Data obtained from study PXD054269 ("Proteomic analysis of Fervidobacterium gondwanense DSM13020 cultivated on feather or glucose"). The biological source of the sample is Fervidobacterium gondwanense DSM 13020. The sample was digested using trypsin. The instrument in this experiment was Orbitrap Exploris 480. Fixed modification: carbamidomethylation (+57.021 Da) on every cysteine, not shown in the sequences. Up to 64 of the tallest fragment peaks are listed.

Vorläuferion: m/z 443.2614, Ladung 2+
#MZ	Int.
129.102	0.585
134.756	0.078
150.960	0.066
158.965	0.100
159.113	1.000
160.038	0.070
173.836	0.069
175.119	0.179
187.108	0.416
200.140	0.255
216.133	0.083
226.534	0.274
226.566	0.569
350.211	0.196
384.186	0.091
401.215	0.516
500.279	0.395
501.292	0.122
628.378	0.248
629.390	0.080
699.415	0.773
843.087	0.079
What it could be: {"SVAKVPER": "near certain, 99%"}
Formula: C38H68N12O12; Theoretical neutral mass: 884.5080 Da; Precursor error: +0.3 ppm; Share of listed intensity explained: 65%; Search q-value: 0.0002; Protein's organism: Fervidobacterium gondwanense; Observed mass: 884.508 Da; Order not fixed by the main ion series: S1-V2, P6-E7
Annotated peaks: 159.113 = a2, 175.119 = y1, 187.108 = b2, 200.140 = internal-AK, 350.211 = y6(2+), 384.186 = y3-NH3, 401.215 = y3, 500.279 = y4, 628.378 = y5, 699.415 = y6